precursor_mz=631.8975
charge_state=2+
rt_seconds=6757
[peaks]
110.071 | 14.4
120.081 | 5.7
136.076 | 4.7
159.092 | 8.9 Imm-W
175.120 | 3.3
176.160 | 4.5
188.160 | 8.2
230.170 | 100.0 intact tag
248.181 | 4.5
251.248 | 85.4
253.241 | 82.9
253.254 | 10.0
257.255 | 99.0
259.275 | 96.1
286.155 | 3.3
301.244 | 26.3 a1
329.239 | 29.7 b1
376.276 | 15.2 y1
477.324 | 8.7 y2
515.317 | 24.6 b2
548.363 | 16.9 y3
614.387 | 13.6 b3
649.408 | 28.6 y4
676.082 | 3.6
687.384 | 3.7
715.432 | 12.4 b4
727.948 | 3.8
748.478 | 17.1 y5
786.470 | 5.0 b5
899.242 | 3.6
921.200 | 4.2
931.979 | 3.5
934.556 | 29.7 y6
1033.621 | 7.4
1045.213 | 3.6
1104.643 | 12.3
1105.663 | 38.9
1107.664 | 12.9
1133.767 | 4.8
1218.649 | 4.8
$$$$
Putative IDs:
1. [TMT6plex]-VWVTATK[TMT6plex], near certain, 99%
Formula: C54[13C]8H101N11[15N]2O14; Theoretical neutral mass: 1261.7800 Da; Precursor error: +0.4 ppm; Explained intensity: 39%; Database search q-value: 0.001

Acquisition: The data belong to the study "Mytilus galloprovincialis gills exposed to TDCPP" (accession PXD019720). The sample analysed here came from Mytilus galloprovincialis. The sample: run type: fraction series; material: gills; mixed conditions: control, solvent control (acetone) and TDCPP 10 µg/L at 7 and 28 days; extract: high pH reversed-phase peptide fraction; fraction: fraction 8. The peptides come from proteins digested with trypsin. The data come from LTQ Orbitrap Elite.